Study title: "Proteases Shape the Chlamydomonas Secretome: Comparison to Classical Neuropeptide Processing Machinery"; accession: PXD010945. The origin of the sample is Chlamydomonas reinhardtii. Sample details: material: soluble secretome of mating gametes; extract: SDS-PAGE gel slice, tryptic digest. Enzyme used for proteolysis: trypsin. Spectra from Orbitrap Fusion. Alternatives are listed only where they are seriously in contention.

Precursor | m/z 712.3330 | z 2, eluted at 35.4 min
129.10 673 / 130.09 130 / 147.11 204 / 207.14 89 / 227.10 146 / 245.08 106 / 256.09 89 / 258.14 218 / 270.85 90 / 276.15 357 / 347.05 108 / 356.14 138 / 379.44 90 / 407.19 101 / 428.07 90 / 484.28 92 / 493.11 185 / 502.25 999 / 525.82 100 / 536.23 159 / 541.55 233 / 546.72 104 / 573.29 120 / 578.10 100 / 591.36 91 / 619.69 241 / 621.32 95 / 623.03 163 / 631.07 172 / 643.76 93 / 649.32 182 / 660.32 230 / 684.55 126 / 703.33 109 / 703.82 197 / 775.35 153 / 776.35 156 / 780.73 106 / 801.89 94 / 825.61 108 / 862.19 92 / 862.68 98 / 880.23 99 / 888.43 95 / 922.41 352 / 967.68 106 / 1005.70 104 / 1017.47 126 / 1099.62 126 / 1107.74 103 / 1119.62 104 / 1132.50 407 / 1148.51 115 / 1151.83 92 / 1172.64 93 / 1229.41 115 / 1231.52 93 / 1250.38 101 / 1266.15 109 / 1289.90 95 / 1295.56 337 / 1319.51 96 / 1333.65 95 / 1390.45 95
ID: KYDEIDSAPEEK, 99%
Formula: C61H94N14O25 | Calculated monoisotopic mass: 1422.6515 Da | Mass error: -0.0 ppm | Explained intensity: 56% | Backbone bonds with an ion: 10 of 11 | From protein: Elongation factor Tu, chloroplastic (tufA, P17746) | Neutral mass: 1422.651 Da | Order not fixed by the main ion series: P9-E10
Assignments: 147.11 = y1, 276.15 = y2, 502.25 = y4, 573.29 = y5, 660.32 = y6, 775.35 = y7, 888.43 = y8, 1017.47 = y9, 1132.50 = y10, 1295.56 = y11, 407.19 = b3, 536.23 = b4, 649.32 = b5, 922.41 = b8, 1148.51 = b10, 129.10 = y1-H2O, 130.09 = y1-NH3, 258.14 = y2-H2O, 621.32 = a5, 703.33 = precursor-H2O^2, 703.82 = precursor-NH3^2, 227.10 = PE internal, 245.08 = DE internal, 356.14 = PEE internal